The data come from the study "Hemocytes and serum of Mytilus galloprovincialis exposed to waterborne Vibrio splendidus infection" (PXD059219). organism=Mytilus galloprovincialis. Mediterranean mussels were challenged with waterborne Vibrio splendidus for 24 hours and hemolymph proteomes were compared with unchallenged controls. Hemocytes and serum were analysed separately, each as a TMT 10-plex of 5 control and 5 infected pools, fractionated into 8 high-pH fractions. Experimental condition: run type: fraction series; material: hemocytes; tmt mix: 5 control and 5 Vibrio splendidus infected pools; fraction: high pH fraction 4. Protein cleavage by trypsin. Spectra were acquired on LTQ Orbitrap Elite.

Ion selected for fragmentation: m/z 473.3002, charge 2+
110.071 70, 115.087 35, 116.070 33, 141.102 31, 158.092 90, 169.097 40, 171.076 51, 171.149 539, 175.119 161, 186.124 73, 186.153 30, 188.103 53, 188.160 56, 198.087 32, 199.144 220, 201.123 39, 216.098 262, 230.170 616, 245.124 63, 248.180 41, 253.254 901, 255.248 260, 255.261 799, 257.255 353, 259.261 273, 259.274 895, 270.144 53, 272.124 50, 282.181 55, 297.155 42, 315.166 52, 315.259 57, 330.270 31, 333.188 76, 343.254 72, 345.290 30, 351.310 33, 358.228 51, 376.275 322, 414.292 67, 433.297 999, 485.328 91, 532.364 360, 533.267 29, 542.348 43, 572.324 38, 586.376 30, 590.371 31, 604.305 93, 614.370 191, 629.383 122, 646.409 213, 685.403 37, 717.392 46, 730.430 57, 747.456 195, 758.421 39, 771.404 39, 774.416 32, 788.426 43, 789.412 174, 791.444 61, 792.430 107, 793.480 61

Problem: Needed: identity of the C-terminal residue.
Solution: K, lysine.

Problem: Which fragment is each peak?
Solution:
433.297	y2
230.170	cleaved tag
171.149	a2
532.364	y3
376.275	y1
199.144	b2
646.409	y4
747.456	y5
629.383	y4-NH3
730.430	y5-NH3
282.181	b3-H2O
315.166	int. VTN
297.155	int. VTN-H2O

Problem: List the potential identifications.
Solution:
1. VVTNVGK(+229.16) [99%]